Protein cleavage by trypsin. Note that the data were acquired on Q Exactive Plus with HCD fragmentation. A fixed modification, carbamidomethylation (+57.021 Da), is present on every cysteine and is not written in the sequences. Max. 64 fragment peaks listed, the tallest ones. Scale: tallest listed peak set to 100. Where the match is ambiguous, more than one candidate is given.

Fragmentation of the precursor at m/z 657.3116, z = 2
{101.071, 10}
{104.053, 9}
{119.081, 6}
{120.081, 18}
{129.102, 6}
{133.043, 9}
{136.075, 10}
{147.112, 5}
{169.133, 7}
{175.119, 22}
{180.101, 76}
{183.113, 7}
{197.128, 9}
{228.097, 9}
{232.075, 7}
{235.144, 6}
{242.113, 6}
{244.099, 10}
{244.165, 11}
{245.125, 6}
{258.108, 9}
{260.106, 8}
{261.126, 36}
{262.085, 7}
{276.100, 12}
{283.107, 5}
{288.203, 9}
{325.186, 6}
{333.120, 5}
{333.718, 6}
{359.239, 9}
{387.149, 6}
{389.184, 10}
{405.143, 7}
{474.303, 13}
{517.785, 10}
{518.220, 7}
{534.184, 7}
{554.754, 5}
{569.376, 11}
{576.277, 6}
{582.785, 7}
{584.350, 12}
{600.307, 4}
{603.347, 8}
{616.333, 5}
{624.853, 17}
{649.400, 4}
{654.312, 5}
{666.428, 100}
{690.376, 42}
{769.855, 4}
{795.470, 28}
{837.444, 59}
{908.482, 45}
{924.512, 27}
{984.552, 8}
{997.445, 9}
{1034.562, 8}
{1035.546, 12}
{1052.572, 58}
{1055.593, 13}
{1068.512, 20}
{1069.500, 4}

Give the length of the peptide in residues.
12 residues long.

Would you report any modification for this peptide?
Modifications to report: none.

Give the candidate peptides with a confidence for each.
1. GSTCAFSESVLR (prob. 0.99)

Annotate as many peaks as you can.
y1 175.119, y2 288.203, y4 474.303, y5 603.347, y6 690.376, y7 837.444, y8 908.482, y9 1068.512, y10-H2O++ 576.277, b3-H2O 228.097, internal TCA 333.120, imm(F) 120.081, imm(C(cam)) 133.043
Likely interfering peptide: IM(ox)QEEPPLALR/2 at m/z 656.85, with b2 261.126, y3 359.239, b3 389.184, y5 569.376, y6 666.428, y7 795.470, y8 924.512, y9 1052.572